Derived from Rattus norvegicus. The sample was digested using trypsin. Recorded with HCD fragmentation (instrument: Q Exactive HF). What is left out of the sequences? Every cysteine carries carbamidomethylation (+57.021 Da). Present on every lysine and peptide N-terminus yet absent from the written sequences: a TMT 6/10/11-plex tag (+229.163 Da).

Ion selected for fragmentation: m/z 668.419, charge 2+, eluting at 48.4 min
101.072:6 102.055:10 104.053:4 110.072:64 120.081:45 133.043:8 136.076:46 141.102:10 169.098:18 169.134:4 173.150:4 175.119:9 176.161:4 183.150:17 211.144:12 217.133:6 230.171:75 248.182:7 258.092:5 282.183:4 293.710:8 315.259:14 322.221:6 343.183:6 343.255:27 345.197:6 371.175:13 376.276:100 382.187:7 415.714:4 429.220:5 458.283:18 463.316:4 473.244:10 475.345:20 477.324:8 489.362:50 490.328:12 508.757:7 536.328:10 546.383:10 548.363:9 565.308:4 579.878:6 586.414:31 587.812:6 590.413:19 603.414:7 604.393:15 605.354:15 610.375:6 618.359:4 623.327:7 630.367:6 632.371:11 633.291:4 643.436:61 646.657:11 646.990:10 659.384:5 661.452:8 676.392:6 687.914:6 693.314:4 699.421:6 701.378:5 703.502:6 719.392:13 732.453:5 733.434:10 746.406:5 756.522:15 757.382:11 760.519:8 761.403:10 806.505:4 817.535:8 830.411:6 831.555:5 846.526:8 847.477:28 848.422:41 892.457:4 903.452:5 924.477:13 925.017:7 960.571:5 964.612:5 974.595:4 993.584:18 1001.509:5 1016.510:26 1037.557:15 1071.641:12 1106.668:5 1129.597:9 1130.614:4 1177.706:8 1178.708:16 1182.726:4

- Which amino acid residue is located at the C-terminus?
  Lysine (K).

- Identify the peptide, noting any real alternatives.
  1. IFLQ[+0.9840]DIK [99%]

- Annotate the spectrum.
  376.276	y(1)
230.171	tag ion
489.362	y(2)
120.081	immonium F
847.477	b(5)
343.255	b(1)
993.584	y(6)
604.393	y(3)
315.259	a(1)
490.328	b(2)
733.434	y(4)
846.526	y(5)
603.414	b(3)
732.453	b(4)
960.571	b(6)

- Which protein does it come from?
  Ferritin heavy chain (Fth1, P19132), residues 81 to 87 (other genes whose proteins hold it: 3).